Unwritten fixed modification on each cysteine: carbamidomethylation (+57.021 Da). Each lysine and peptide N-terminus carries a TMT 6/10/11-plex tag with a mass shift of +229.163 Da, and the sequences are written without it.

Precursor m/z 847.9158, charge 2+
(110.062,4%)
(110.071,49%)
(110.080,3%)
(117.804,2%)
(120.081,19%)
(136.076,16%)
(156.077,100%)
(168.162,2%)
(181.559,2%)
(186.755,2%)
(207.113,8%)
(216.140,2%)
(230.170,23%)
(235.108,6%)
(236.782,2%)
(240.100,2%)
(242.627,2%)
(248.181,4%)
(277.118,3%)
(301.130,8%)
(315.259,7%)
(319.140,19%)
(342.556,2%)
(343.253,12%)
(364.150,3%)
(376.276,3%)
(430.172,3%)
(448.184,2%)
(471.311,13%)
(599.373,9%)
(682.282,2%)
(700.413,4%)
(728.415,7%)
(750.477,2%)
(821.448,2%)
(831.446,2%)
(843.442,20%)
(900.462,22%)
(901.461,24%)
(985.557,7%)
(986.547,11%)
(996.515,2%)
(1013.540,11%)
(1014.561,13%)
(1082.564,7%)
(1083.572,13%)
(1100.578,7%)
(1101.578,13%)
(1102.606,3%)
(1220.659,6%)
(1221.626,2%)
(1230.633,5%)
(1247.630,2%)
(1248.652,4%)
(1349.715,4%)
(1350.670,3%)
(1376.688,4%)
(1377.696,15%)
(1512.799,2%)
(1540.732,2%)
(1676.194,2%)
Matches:
1. LQQEDGISFEYH (confidence 99%)
PTMs: only the fixed ones | Molecular formula: C73[13C]4H112N17[15N]O25 | Matched intensity: 75% | From protein: Carboxypeptidase E (CPE, P16870) | Peptide ends: one end was not made by the enzyme | Order not shown by the fragments: none
Identified fragments: 110.071 is H immonium; 120.081 is F immonium; 136.076 is Y immonium; 156.077 is y1; 207.113 is int. SF-CO; 230.170 is tag ion; 235.108 is int. SF; 277.118 is int. FE; 301.130 is y2-H2O; 315.259 is a1; 319.140 is y2; 343.253 is b1; 364.150 is int. SFE; 430.172 is y3-H2O; 448.184 is y3; 471.311 is b2; 599.373 is b3; 682.282 is y5; 728.415 is b4; 843.442 is b5; 900.462 is b6; 901.461 is b6 13C; 985.557 is a7; 996.515 is b7-NH3; 1013.540 is b7; 1082.564 is b8-H2O; 1100.578 is b8; 1230.633 is b9-NH3; 1376.688 is b10

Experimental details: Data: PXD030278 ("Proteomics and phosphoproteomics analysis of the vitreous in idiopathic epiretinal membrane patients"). Sample source (organism): Homo sapiens. The study characterizes the vitreous proteome and phosphoproteome of patients with idiopathic epiretinal membrane, compared with patients with idiopathic macular hole as controls, to find fibrosis-related biomarkers and therapeutic targets. Samples were TMT-labelled and pooled, with parallel reaction monitoring used for verification. Sample conditions: material: vitreous humor. The protease here was trypsin. Instrument: Orbitrap Exploris 480; fragmentation: HCD.